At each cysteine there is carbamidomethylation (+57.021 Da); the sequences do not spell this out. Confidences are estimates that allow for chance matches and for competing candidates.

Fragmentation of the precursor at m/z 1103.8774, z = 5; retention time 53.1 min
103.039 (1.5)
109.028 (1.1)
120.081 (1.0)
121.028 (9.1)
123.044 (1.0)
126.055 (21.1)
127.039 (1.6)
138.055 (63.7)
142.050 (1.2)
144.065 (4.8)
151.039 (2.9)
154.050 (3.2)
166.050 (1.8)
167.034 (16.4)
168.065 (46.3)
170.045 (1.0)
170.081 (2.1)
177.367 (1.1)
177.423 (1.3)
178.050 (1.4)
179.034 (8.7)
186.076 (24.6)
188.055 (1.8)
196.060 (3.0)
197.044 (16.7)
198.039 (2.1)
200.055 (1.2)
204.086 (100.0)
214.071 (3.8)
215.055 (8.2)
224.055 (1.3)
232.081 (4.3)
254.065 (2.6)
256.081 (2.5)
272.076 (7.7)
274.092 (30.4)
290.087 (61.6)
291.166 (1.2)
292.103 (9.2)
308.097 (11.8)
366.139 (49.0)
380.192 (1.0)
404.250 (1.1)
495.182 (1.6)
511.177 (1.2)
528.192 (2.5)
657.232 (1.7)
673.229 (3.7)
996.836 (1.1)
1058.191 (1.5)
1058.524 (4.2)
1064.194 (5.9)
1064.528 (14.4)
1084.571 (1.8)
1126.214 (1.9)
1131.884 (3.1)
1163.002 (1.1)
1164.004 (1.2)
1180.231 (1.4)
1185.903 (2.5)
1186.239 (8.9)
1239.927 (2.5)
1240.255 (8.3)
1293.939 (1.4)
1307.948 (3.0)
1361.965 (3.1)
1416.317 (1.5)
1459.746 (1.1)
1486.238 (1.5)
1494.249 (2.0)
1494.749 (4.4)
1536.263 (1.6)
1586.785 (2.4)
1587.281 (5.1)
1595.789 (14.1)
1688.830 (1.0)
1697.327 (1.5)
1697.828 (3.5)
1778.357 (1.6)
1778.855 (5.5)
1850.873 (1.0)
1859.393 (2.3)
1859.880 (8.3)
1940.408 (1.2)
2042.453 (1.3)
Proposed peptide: ELHHLQEQN(+2527.86)VSNVFLDKEEFFIGSK (confidence 0.90)
Theoretical neutral mass: 5514.3402 Da
Error: +1.9 ppm
Cleavages seen: 5 of 24
Protein match: Ceruloplasmin (Cp, Q61147)
Position in protein: 749-773
Taxon: Mus musculus
Measured neutral mass: 5514.351 Da
Order taken from the database: E1-H3, H4-V13, F14-D16, K17-F21, G23-K25
Annotated peaks: 120.081: imm F, 138.055: HexNAc fragment oxonium, 144.065: HexNAc fragment oxonium, 168.065: HexNAc-2H2O oxonium, 186.076: HexNAc-H2O oxonium, 204.086: HexNAc oxonium, 274.092: NeuAc-H2O oxonium, 290.087: NeuGc-H2O oxonium, 291.166: y3, 292.103: NeuAc oxonium, 308.097: NeuGc oxonium, 366.139: HexHexNAc oxonium, 380.192: b3, 404.250: y4, 528.192: Hex2HexNAc oxonium, 657.232: HexHexNAcNeuAc oxonium, 1064.194: Y1 3+, 1064.528: Y1 3+ 13C, 1084.571: y9, 1131.884: Y2 3+, 1185.903: Y3 3+, 1186.239: Y3 3+ 13C, 1239.927: Y4 3+, 1240.255: Y4 3+ 13C, 1293.939: Y5 3+, 1459.746: y12, 1494.249: Y0 2+, 1494.749: Y0 2+ 13C, 1595.789: Y1 2+, 1697.327: Y2 2+, 1697.828: Y2 2+ 13C, 1778.357: Y3 2+, 1778.855: Y3 2+ 13C, 1859.393: Y4 2+, 1859.880: Y4 2+ 13C, 1940.408: Y5 2+

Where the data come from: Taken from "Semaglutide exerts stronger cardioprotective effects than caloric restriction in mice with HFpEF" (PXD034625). This sample is of Mus musculus origin. The sample: material: blood plasma. The digest was prepared with trypsin. The fragments were produced by HCD.